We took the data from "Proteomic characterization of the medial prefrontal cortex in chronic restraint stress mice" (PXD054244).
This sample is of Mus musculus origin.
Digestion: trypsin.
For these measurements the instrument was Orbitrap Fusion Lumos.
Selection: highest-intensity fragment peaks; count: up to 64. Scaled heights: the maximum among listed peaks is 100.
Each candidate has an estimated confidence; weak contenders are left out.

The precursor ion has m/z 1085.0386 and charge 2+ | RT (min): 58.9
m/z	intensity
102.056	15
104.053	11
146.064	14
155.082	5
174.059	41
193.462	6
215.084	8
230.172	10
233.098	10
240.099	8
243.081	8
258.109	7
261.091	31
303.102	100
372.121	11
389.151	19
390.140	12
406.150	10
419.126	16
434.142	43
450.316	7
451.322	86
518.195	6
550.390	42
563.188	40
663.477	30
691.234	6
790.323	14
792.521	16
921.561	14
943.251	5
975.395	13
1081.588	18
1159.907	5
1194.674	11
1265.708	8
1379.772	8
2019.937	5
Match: (ac)-MEMEQVNALC(cam)EELVK(tmtpro) [very high]
Chemical formula: C85[13C]7H154N20[15N]2O31S3; Calculated mass: 2168.0488 Da; Error: +6.4 ppm; Share of listed intensity explained: 89%; Bond coverage: 14 of 14; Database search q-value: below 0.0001; Species: Mus musculus; Residues the ladder does not order: none
Assignments:
* 451.322 = y1
* 550.390 = y2
* 663.477 = y3
* 792.521 = y4
* 921.561 = y5
* 1081.588 = y6
* 1194.674 = y7
* 1265.708 = y8
* 1379.772 = y9
* 174.059 = b1
* 303.102 = b2
* 434.142 = b3
* 563.188 = b4
* 691.234 = b5
* 790.323 = b6
* 975.395 = b8
* 146.064 = a1
* 406.150 = a3
* 233.098 = internal EM-28
* 240.099 = internal EQ-18
* 243.081 = internal EM-18
* 258.109 = internal EQ
* 261.091 = internal EM
* 389.151 = internal MEQ
* 419.126 = internal C(cam)EE
* 518.195 = internal EMEQ
* 102.056 = imm. E
* 104.053 = imm. M